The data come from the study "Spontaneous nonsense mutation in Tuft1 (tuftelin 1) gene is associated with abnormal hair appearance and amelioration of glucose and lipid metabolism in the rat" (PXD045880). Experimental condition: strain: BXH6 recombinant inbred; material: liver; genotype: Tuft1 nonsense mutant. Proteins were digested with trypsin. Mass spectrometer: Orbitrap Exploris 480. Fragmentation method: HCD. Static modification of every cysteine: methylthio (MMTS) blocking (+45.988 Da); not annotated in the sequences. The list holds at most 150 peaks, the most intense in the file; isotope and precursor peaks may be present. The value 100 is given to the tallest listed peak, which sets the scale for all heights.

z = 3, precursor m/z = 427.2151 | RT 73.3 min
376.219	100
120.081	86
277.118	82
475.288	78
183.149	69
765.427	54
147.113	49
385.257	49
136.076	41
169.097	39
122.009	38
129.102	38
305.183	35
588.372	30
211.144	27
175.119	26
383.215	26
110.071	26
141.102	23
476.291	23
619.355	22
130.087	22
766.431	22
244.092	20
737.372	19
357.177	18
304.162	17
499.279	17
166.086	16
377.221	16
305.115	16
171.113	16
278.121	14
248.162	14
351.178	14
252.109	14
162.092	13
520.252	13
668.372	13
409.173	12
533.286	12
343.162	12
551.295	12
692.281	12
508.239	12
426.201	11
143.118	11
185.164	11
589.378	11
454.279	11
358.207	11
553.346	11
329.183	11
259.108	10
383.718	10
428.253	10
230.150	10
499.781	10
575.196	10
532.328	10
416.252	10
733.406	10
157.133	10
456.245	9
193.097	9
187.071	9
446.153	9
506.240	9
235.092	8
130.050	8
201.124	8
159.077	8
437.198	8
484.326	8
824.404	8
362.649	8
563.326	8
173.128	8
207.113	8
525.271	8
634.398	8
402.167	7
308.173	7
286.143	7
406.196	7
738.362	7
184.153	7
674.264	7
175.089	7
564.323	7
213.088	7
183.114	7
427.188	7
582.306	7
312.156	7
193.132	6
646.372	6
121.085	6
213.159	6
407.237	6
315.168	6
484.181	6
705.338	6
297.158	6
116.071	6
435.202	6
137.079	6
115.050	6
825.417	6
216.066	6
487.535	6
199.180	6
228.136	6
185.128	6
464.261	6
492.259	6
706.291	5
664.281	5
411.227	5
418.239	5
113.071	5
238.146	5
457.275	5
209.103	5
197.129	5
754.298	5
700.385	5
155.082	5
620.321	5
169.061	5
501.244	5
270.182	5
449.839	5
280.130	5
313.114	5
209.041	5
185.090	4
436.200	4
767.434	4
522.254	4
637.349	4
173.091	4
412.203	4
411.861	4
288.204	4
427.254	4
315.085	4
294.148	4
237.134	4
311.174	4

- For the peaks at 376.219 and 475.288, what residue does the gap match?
  gap=99.069; residue=valine (V); residue mass=99.068

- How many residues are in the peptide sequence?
  It contains 13 residues.

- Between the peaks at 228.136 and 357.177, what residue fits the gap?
  That is a gap of 129.041, so it matches glutamate (E) (residue mass 129.043).

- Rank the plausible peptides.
  LGGEVSCLVAGTK (90%)

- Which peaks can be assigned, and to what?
  116.071 is y2-NH3++, 129.102 is y1-H2O+, 130.087 is y1-NH3+, 143.118 is a2+, 147.113 is y1+, 171.113 is b2+, 228.136 is b3+, 230.150 is y2-H2O+, 238.146 is y5++, 244.092 is internal GGE, 248.162 is y2+, 286.143 is internal GEV, 305.183 is y3+, 329.183 is a4+, 343.162 is internal GGEV, 357.177 is b4+, 358.207 is y4-H2O+, 376.219 is y4+, 377.221 is y4+ isotope, 428.253 is a5+, 456.245 is b5+, 457.275 is y5-H2O+, 475.288 is y5+, 476.291 is y5+ isotope, 525.271 is b6-H2O+, 588.372 is y6+, 589.378 is y6+ isotope, 664.281 is a7+, 674.264 is b7-H2O+, 692.281 is b7+, 737.372 is y7+, 824.404 is y8+